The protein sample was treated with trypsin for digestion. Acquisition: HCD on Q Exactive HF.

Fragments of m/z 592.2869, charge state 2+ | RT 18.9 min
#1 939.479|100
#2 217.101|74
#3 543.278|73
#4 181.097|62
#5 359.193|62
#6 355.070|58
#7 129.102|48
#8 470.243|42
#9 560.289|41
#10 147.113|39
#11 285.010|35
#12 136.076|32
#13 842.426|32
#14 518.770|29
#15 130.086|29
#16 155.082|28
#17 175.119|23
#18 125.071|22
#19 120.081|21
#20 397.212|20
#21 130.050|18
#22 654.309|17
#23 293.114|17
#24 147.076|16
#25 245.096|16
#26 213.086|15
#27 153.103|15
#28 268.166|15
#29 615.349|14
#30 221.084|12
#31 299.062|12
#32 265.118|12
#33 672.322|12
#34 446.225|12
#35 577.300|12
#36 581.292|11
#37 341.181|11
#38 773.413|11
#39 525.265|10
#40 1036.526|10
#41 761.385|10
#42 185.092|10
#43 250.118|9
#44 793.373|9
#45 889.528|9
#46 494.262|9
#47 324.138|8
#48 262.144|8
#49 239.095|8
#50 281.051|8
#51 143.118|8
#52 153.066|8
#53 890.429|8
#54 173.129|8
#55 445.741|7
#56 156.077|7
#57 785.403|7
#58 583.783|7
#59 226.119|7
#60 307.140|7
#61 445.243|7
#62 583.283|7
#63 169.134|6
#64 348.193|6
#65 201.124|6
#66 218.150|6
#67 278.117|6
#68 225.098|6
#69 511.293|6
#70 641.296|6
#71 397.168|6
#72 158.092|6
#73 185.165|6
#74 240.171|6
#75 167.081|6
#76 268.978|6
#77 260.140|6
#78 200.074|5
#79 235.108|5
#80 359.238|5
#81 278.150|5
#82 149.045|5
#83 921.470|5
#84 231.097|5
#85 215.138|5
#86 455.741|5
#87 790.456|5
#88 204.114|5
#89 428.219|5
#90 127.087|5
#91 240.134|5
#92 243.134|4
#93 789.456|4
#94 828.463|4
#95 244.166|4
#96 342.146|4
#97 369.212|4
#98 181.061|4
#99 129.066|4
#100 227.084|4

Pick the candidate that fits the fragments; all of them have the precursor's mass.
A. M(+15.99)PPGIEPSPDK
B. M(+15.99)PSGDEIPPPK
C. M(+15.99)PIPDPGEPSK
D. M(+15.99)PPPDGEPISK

Option A. Match counts for b and y ions: 15 for A, 7 for B, 6 for C and 8 for D.

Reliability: 99%
Interpreted peaks: 147.113 -> y1+; 262.144 -> y2+; 359.193 -> y3+; 446.225 -> y4+; 543.278 -> y5+; 672.322 -> y6+; 785.403 -> y7+; 842.426 -> y8+; 939.479 -> y9+; 470.243 -> y9++; 1036.526 -> y10+; 518.770 -> y10++; 245.096 -> b2+; 342.146 -> b3+; 641.296 -> b6+; 129.102 -> y1-H2O+; 130.086 -> y1-NH3+; 341.181 -> y3-H2O+; 428.219 -> y4-H2O+; 525.265 -> y5-H2O+; 654.309 -> y6-H2O+; 921.470 -> y9-H2O+; 181.097 -> b2-CH4SO+; 227.084 -> b2-H2O+; 278.150 -> b3-CH4SO+; 324.138 -> b3-H2O+; 577.300 -> b6-CH4SO+; 761.385 -> b8-CH4SO+; 217.101 -> a2+; 560.289 -> parent-CH4SO++; 583.283 -> parent-H2O++; 127.087 -> int. PG-CO; 155.082 -> int. PG; 167.081 -> int. PS-H2O; 185.092 -> int. PS; 213.086 -> int. PD; 215.138 -> int. IE-CO; 243.134 -> int. IE; 268.166 -> int. PGI; 494.262 -> int. PPGIE; 581.292 -> int. PGIEPS; 583.783 -> parent-H2O++ 13C